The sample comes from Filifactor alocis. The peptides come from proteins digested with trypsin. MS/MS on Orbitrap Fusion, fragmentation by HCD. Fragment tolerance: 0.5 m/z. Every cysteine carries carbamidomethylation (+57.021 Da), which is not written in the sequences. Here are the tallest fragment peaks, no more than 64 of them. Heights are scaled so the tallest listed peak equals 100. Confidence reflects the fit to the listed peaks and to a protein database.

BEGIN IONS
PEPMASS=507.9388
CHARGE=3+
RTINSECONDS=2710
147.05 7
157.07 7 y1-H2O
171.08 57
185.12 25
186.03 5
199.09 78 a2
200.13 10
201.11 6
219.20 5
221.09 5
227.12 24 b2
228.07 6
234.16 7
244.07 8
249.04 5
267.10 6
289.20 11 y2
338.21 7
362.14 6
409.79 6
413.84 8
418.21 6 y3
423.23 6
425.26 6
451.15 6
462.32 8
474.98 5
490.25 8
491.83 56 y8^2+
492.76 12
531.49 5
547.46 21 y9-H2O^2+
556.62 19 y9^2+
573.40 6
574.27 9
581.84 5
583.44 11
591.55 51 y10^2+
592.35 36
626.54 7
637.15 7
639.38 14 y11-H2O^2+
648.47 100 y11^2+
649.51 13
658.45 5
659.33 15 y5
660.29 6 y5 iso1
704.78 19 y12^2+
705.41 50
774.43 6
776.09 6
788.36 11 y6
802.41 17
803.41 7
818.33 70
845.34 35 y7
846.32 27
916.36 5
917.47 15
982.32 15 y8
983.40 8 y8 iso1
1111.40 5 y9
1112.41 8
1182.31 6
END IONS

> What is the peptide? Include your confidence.
LLIAEHGEQLENR (99%)

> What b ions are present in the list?
b2.

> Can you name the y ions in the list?
y2, y3, y5, y6, y7, y8, y9, y10, y11 and y12.

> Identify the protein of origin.
Ppx/GppA phosphatase family protein (HMPREF0389_00580, D6GSM2), residues 16 to 28.